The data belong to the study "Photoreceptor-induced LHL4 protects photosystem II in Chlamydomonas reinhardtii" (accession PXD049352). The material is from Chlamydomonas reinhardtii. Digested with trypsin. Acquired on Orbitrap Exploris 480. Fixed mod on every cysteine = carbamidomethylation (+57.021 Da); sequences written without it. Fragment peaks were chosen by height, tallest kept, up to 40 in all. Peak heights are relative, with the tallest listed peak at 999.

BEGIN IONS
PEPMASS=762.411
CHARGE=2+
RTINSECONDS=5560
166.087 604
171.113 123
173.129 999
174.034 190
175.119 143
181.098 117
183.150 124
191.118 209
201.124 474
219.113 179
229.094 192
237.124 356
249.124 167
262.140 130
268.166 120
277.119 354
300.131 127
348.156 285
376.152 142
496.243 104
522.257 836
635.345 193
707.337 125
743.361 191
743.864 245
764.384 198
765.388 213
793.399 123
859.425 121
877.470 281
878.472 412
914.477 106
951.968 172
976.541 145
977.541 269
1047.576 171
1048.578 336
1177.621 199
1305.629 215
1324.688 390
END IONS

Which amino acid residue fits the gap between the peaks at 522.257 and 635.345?
It works out to 113.088, which fits leucine or isoleucine (L/I) (residue mass 113.084).

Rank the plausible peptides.
  TVFEAVIELPYDK (confidence 90%)

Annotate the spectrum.
262.140 y2, 522.257 y4, 635.345 y5, 764.384 y6, 877.470 y7, 976.541 y8, 1047.576 y9, 201.124 b2, 173.129 a2, 348.156 int(FEA), 376.152 int(PYD)

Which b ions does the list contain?
b2.

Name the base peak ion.
That's a2 at m/z 173.129, in other words the first 2 residues (TV), charge 1+, minus CO.